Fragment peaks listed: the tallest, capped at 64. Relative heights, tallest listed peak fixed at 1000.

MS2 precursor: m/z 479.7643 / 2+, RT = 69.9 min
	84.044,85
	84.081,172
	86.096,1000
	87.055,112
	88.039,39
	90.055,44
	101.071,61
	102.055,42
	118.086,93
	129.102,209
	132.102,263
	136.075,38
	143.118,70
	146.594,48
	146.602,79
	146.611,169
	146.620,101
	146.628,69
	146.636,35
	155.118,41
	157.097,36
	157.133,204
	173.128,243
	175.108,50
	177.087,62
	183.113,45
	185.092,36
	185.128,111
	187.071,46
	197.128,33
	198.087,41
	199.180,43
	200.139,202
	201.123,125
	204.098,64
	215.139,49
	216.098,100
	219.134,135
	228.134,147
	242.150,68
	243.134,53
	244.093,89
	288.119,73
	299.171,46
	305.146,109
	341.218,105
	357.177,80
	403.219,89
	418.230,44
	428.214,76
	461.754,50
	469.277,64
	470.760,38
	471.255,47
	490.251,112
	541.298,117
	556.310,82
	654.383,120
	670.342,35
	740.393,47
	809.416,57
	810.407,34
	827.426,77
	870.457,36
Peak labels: 132.102 y1 +I, 219.134 y2 +S, 403.219 y4 +PS, 490.251 y5 +S, 228.134 b2 +NL, 341.218 b3 +L, 469.277 b4 +Q, 556.310 b5 +S, 740.393 b7 +PS, 827.426 b8 +S, 201.123 y2-18, 809.416 b8-18, 87.055 a1, 200.139 a2, 470.760 precursor-18^2, 471.255 precursor-17^2, 157.097 SP-28 internal, 185.092 SP internal, 198.087 QS-18 internal, 216.098 QS internal, 242.150 LQ internal, 84.044 imm Q-17, 86.096 imm L/I, 101.071 imm Q
Peptide: NLLQSPSSI
Estimated probability: 99%
Competing matches: none found
PTMs: none | Precursor mass error: +1.0 ppm | Matched intensity: 50% | Bond coverage: 6 of 8 | Neutral mass: 957.514 Da | Stretches of unproven order: N1-L2, P6-S7

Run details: Taxonomy: Homo sapiens. HLA-I complexes from SK-N-MC/HLA-A*02:01 cells were immunoprecipitated (bb7.2 then w6/32) and acid-eluted. Peptides were fractionated on monolithic C18 RP-HPLC into pools, then analysed label-free on an Orbitrap Fusion. Sample details: run type: fraction series; strain: SK-N-MC expressing HLA-A*02:01; material: cells; health: Ewing sarcoma; treatment: interferon gamma; dose: 100 IU/mL; time: 24 h; extract: HLA class I peptides (bb7.2 immunoprecipitation); fraction: 9. These are peptides measured without any protease digest. The spectra come from Orbitrap Fusion, and fragmentation was by HCD.